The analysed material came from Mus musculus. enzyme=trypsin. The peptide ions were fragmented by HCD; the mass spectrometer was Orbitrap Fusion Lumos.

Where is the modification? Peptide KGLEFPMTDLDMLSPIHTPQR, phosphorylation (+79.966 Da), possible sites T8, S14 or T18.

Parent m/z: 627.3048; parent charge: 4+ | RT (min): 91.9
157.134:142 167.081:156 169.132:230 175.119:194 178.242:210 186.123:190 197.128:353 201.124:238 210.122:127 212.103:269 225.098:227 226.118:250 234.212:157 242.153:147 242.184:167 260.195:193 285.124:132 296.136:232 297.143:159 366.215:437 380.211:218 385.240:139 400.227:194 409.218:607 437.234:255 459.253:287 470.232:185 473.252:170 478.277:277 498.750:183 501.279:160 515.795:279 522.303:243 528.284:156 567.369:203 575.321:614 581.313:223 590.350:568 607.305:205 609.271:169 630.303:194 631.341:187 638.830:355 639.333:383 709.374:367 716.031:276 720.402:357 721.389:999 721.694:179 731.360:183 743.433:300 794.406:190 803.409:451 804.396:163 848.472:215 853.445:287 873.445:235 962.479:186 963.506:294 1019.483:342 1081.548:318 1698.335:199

The residue carrying it is S14: KGLEFPMTDLDMLS[+79.9663]PIHTPQR. y4 at 501.279 and y7 at 848.472 can be matched with the modification on S14, but not with it on T18. The modification must be on S14, not on T8, to fit y10++ at 630.303 and b9 at 1019.483.

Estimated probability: 99%
Annotated peaks: 575.32 (b5); 803.41 (b7); 639.33 (y11-H3PO4++ 13C); 638.83 (y11-H3PO4++); 1019.48 (b9); 459.25 (y8-H3PO4++); 515.80 (y9-H3PO4++); 581.31 (y10-H3PO4++); 848.47 (y7); 175.12 (y1); 400.23 (y3); 630.30 (y10++); 186.12 (b2); 501.28 (y4)